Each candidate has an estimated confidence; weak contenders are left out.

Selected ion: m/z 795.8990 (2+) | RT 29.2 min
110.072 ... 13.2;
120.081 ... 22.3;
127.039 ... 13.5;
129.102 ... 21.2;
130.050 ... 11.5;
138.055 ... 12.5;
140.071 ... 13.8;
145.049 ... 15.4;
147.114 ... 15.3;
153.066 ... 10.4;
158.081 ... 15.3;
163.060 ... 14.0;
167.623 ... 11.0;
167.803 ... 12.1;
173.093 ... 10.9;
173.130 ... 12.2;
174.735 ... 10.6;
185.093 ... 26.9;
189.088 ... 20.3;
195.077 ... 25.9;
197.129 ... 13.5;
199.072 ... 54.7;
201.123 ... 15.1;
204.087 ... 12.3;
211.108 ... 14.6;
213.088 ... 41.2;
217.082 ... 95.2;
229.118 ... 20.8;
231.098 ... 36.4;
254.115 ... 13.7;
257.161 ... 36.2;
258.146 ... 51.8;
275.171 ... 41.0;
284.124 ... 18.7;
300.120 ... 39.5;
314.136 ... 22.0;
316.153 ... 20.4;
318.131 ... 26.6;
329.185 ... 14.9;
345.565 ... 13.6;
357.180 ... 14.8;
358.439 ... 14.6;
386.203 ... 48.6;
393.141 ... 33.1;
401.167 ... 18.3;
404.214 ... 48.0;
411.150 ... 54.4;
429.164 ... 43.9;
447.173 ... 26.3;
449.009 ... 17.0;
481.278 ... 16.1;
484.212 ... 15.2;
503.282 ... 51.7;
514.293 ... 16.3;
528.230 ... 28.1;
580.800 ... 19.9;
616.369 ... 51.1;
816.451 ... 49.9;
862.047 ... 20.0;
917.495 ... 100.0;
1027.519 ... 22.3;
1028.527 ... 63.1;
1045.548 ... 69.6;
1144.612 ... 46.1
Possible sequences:
1. ETSEVQTAEIVEQK (99%)
Modifications: none; Formula: C66H111N17O28; Share of listed intensity explained: 68%; Bond coverage: 11 of 13; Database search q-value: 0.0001; Order not shown by the fragments: E1-T2, A8-E9
Peak annotations: 129.102 is y1-H2O | 147.114 is y1 | 173.093 is internal-TA | 189.088 is internal-TS | 199.072 is internal-SE-H2O | 201.123 is internal-EV-CO | 211.108 is internal-EV-H2O | 213.088 is b2-H2O | 217.082 is internal-SE | 229.118 is internal-EV | 231.098 is b2 | 257.161 is y2-H2O | 258.146 is y2-NH3 | 275.171 is y2 | 300.120 is b3-H2O | 316.153 is internal-SEV | 318.131 is b3 | 329.185 is internal-VQT | 357.180 is internal-EVQ | 386.203 is y3-H2O | 404.214 is y3 | 429.164 is b4-H2O | 447.173 is b4 | 503.282 is y4 | 528.230 is b5-H2O | 616.369 is y5 | 816.451 is y7 | 917.495 is y8 | 1028.527 is y9-NH3 | 1045.548 is y9 | 1144.612 is y10

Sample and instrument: Proteins were digested with trypsin. The peptide ions were fragmented by HCD.